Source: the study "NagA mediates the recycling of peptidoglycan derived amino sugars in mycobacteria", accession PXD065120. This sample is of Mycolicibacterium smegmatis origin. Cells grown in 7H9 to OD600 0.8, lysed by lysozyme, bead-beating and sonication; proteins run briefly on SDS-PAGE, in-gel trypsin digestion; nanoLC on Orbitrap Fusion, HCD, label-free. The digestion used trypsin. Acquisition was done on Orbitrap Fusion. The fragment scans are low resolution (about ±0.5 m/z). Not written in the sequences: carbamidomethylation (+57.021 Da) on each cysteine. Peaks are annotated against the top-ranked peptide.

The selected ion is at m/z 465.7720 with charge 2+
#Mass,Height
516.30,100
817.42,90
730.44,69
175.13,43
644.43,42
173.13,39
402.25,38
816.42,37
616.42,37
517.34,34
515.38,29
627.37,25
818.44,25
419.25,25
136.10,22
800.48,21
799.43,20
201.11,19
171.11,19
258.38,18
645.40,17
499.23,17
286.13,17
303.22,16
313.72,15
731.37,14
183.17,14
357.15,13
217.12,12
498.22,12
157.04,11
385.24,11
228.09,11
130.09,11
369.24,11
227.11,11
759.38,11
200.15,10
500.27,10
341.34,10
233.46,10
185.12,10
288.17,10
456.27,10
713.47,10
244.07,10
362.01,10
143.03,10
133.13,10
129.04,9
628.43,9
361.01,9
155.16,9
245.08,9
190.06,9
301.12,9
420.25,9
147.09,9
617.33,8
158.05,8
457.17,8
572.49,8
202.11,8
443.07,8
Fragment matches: a2 (173.13), y1 (175.13), b2-18 (183.17), b2 (201.11), y4^2+ (258.38), y2 (288.17), y3-17 (385.24), y3 (402.25), y4 (515.38), y5 (616.42), y5 isotope (617.33), y6 (730.44), y6 isotope (731.37), y7-18 (799.43), y7-17 (800.48), y7 (817.42), y7 isotope (818.44)
Candidate peptides:
  LSNTLNLR (0.99)
Modifications: none | Monoisotopic mass: 929.5294 Da | Mass error: +0.0 ppm | Explained intensity: 41% | Source protein: NifS-like class-V aminotransferase, probable cysteine desulfurase (MSMEI_1207, I7FFP2) | Organism: Mycolicibacterium smegmatis | Residues whose order the peaks leave open: none